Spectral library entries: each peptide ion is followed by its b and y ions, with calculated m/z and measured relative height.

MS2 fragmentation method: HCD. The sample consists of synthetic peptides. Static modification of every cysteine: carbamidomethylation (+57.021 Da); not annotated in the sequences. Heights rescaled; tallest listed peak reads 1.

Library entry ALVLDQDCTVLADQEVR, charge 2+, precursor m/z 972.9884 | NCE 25
175.119: 0.16 [y1]
185.128: 0.36 [b2]
274.187: 0.13 [y2]
284.197: 0.80 [b3]
397.281: 0.18 [b4]
403.230: 0.12 [y3]
512.308: 0.16 [b5]
531.289: 0.26 [y4]
640.366: 0.12 [b6]
646.315: 0.61 [y5]
717.353: 0.92 [y6]
755.393: 0.14 [b7]
774.852: 0.05 [y13++]
830.437: 1.00 [y7]
831.394: 0.19 [y14++]
880.928: 0.21 [y15++]
915.424: 0.06 [b8]
929.505: 0.32 [y8]
937.470: 0.02 [y16++]
1016.472: 0.13 [b9]
1030.553: 0.27 [y9]
1115.540: 0.17 [b10]
1190.583: 0.35 [y10]
1228.624: 0.11 [b11]
1299.661: 0.05 [b12]
1305.610: 0.51 [y11]
1414.688: 0.02 [b13]
1433.669: 0.33 [y12]
1542.747: 0.02 [b14]
1548.696: 0.64 [y13]
1661.780: 0.24 [y14]
1671.789: 0.02 [b15]
1760.848: 0.03 [y15]
1770.858: 0.02 [b16]

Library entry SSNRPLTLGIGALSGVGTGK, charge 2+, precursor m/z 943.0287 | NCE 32
147.113: 0.18 [y1]
204.134: 0.53 [y2]
305.182: 0.43 [y3]
362.203: 1.00 [y4]
445.215: 0.37 [b4]
461.272: 0.26 [y5]
518.293: 0.47 [y6]
520.298: 0.04 [b10++]
548.809: 0.29 [b11++]
584.328: 0.30 [b12++]
605.325: 0.59 [y7]
640.870: 0.09 [b13++]
655.352: 0.13 [b6]
684.386: 0.07 [b14++]
712.896: 0.10 [b15++]
718.409: 0.19 [y8]
720.925: 0.03 [y16++]
756.400: 0.14 [b7]
762.431: 0.03 [b16++]
789.446: 0.08 [y9]
798.975: 0.03 [y17++]
841.465: 0.12 [b18++]
846.468: 0.34 [y10]
855.997: 0.07 [y18++]
869.484: 0.24 [b8]
869.976: 0.06 [b19++]
899.513: 0.04 [y19++]
926.505: 0.27 [b9]
1016.573: 0.21 [y12]
1039.589: 0.44 [b10]
1096.611: 0.17 [b11]
1129.658: 0.09 [y13]
1167.648: 0.47 [b12]
1230.705: 0.09 [y14]
1280.732: 0.47 [b13]
1367.764: 0.32 [b14]
1424.786: 0.46 [b15]
1440.842: 0.18 [y16]
1523.854: 0.55 [b16]
1580.875: 0.29 [b17]
1681.923: 0.17 [b18]
1738.945: 0.09 [b19]

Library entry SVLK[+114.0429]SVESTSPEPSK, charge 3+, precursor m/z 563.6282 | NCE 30
147.113: 0.11 [y1]
187.108: 0.88 [b2]
234.145: 0.06 [y2]
279.150: 0.20 [y5++]
300.192: 0.09 [b3]
322.666: 0.08 [y6++]
331.198: 0.88 [y3]
429.240: 0.07 [b7++]
460.240: 0.04 [y4]
542.330: 0.17 [b4]
557.293: 1.00 [y5]
644.325: 0.58 [y6]
695.346: 0.36 [y12++]
728.430: 0.09 [b6]
745.373: 0.28 [y7]
751.888: 0.75 [y13++]
832.405: 0.57 [y8]
857.473: 0.08 [b7]
944.505: 0.04 [b8]
961.447: 0.36 [y9]
1060.516: 0.10 [y10]
1147.548: 0.41 [y11]

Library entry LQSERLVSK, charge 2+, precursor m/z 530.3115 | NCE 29
147.113: 0.35 [y1]
234.145: 0.58 [y2]
242.150: 0.28 [b2]
329.182: 0.03 [b3]
333.213: 0.04 [y3]
364.208: 0.03 [b6++]
413.743: 0.02 [b7++]
458.225: 0.02 [b4]
473.769: 0.35 [y8++]
602.398: 0.03 [y5]
614.326: 0.05 [b5]
727.410: 0.15 [b6]
731.441: 0.07 [y6]
818.473: 1.00 [y7]
826.478: 0.74 [b7]
913.510: 0.31 [b8]
946.532: 0.17 [y8]

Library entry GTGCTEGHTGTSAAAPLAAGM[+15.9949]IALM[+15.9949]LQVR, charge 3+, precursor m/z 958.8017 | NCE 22
175.119: 0.32 [y1]
274.187: 0.31 [y2]
402.246: 0.33 [y3]
515.330: 0.34 [y4]
553.807: 0.03 [y9++]
582.317: 0.05 [y10++]
617.836: 0.03 [y11++]
644.765: 0.10 [b14++]
653.354: 0.11 [y12++]
662.365: 0.31 [y5]
680.283: 0.30 [b15++]
728.810: 0.18 [b16++]
758.423: 1.00 [y14++]
775.449: 0.36 [y6]
785.352: 0.29 [b17++]
793.941: 0.11 [y15++]
820.870: 0.57 [b18++]
846.487: 0.64 [y7]
856.389: 0.43 [b19++]
884.900: 0.24 [b20++]
1014.959: 0.27 [b22++]
1050.478: 0.22 [b23++]
1106.606: 0.13 [y9]
1107.020: 0.10 [b24++]
1163.628: 0.58 [y10]
1180.538: 0.11 [b25++]
1217.485: 0.04 [b13]
1234.665: 0.37 [y11]
1237.080: 0.10 [b26++]
1288.522: 0.12 [b14]
1301.109: 0.04 [b27++]
1305.702: 0.15 [y12]
1350.643: 0.11 [b28++]
1359.559: 0.71 [b15]
1515.839: 0.21 [y14]
1569.696: 0.05 [b17]
1640.733: 0.05 [b18]

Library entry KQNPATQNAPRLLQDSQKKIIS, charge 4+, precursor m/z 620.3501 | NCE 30
106.050: 0.19 [y1]
219.134: 0.29 [y2]
234.632: 0.03 [b4++]
257.161: 0.21 [b2]
270.150: 0.16 [b5++]
320.674: 0.12 [b6++]
358.737: 0.05 [y6++]
371.204: 0.50 [b3]
402.253: 0.57 [y7++]
441.725: 0.12 [b8++]
460.313: 0.09 [y4]
468.257: 0.07 [b4]
477.244: 0.14 [b9++]
509.307: 0.05 [y13+++]
539.294: 0.26 [b5]
588.408: 0.14 [y5]
613.686: 0.05 [y16+++]
640.341: 0.16 [b6]
647.369: 0.07 [y17+++]
660.363: 0.10 [b12++]
671.048: 0.05 [y18+++]
703.399: 1.00 [y19+++]
716.394: 0.40 [b19+++]
716.905: 0.21 [b13++]
741.413: 0.38 [y20+++]
754.089: 0.67 [b20+++]
763.457: 0.26 [y13++]
768.400: 0.12 [b7]
780.934: 0.12 [b14++]
784.099: 0.14 [y21+++]
791.784: 0.16 [b21+++]
798.975: 0.10 [y14++]
838.447: 0.57 [b15++]
855.997: 0.24 [y15++]
881.963: 0.09 [b16++]
882.443: 0.12 [b8]
918.525: 0.19 [y8]
920.026: 0.10 [y16++]
970.550: 0.17 [y17++]
1006.068: 0.09 [y18++]
1046.584: 0.05 [y9]
1054.595: 0.17 [y19++]

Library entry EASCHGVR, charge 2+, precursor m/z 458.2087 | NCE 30
175.119: 0.40 [y1]
201.087: 0.13 [b2]
234.638: 0.30 [y4++]
274.187: 0.11 [y2]
288.119: 0.02 [b3]
314.653: 0.31 [y5++]
331.209: 1.00 [y3]
358.169: 0.67 [y6++]
393.687: 0.42 [y7++]
468.268: 0.85 [y4]
628.298: 0.37 [y5]
715.330: 0.87 [y6]
741.298: 0.04 [b7]
786.368: 0.12 [y7]

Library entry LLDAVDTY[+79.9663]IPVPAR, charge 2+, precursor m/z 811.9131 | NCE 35
175.119: 0.22 [y1]
227.175: 0.27 [b2]
342.202: 0.56 [b3]
343.209: 0.86 [y3]
413.239: 0.17 [b4]
539.330: 0.79 [y5]
652.414: 0.23 [y6]
895.444: 0.21 [y7]
996.491: 0.57 [y8]
1111.518: 1.00 [y9]
1210.587: 0.34 [y10]
1281.624: 0.12 [y11]
1396.651: 0.19 [y12]

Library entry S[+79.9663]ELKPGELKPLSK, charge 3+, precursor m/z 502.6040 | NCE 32
147.113: 0.38 [y1]
222.644: 0.09 [y4++]
234.145: 0.46 [y2]
286.692: 0.06 [y5++]
343.234: 0.27 [y6++]
347.229: 0.09 [y3]
444.282: 1.00 [y4]
484.792: 0.69 [y9++]
548.840: 0.40 [y10++]
572.377: 0.18 [y5]
605.382: 0.05 [y11++]
636.834: 0.04 [b11++]
685.461: 0.08 [y6]
871.525: 0.10 [y8]
968.578: 0.29 [y9]

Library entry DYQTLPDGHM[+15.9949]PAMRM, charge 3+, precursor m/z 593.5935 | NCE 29
150.058: 0.14 [y1]
279.098: 0.15 [b2]
407.156: 0.12 [b3]
445.196: 0.03 [y7++]
473.706: 0.10 [y8++]
508.204: 0.06 [b4]
514.228: 0.03 [b9++]
531.220: 0.05 [y9++]
579.746: 1.00 [y10++]
605.290: 0.02 [y5]
621.288: 0.31 [b5]
636.288: 0.23 [y11++]
686.812: 0.32 [y12++]
750.841: 0.09 [y13++]
752.325: 0.10 [y6]
946.406: 0.02 [y8]
1158.485: 0.06 [y10]

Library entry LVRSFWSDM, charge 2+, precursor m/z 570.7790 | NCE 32
150.058: 0.92 [y1]
213.160: 0.06 [b2]
265.085: 0.55 [y2]
352.117: 0.09 [y3]
369.261: 0.13 [b3]
395.224: 0.13 [b6++]
438.740: 0.05 [b7++]
456.293: 0.08 [b4]
538.197: 0.03 [y4]
603.361: 0.45 [b5]
789.441: 0.62 [b6]
876.473: 0.49 [b7]
928.398: 0.21 [y7]
991.500: 1.00 [b8]
1027.467: 0.06 [y8]

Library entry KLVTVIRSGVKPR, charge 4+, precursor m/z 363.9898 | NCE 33
136.589: 0.07 [y2++]
175.119: 0.27 [y1]
242.186: 0.02 [b2]
272.172: 0.68 [y2]
337.886: 0.02 [y9+++]
341.255: 0.03 [b3]
371.568: 0.03 [y10+++]
400.267: 0.09 [y3]
404.591: 0.02 [y11+++]
442.302: 0.02 [b4]
456.791: 0.31 [y8++]
477.808: 0.03 [b9++]
506.325: 0.29 [y9++]
527.343: 0.01 [b10++]
556.357: 0.01 [y5]
556.849: 1.00 [y10++]
606.383: 0.21 [y11++]
643.389: 0.04 [y6]
897.588: 0.03 [b8]